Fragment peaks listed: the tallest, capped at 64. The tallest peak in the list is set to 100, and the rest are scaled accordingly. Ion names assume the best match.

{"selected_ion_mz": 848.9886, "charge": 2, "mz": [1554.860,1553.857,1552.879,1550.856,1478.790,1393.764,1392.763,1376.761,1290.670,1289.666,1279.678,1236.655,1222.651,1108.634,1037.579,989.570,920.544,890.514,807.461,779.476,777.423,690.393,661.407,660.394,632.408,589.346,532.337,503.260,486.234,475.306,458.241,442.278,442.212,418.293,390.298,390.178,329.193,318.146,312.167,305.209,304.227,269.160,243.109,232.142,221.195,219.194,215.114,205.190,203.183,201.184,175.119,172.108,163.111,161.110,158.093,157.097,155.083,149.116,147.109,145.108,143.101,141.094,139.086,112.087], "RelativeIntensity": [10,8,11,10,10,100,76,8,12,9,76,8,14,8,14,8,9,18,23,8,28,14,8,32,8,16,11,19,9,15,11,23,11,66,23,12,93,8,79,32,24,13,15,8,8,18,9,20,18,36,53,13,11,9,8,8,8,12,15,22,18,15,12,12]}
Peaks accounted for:
175.119,y1
232.142,y2
329.193,y3
442.278,y4
589.346,y5
690.393,y6
777.423,y7
890.514,y8
1037.579,y9
1222.651,y11
1279.678,y12
418.293,b1
532.337,b3
660.394,b4
807.461,b5
920.544,b6
1108.634,b8
158.093,y1-NH3
215.114,y2-NH3
312.167,y3-NH3
989.570,b7-H2O
390.298,a1
779.476,a5
155.083,int. PG
243.109,int. GGQ
390.178,int. GGQF
112.087,R-NH3 immonium
Sequence: (itraq8)-IGGQFLSTFLPGR
Conf.: 99%
Close rivals: n/a
Mods: an iTRAQ 8-plex tag on the N-terminus
Chemical formula: C72[13C]7H125N20[15N]O20
Precursor mass error: +0.7 ppm
Share of listed intensity explained: 51%
Cleavages seen: 12 of 12
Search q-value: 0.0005
Observed mass: 1695.963 Da
Residues the ladder does not order: none

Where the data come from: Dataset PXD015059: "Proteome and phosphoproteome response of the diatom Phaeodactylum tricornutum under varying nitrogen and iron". Organism(s): Phaeodactylum tricornutum. Sample details: material: cells. Digest: trypsin. The measurements were made on LTQ Orbitrap Velos.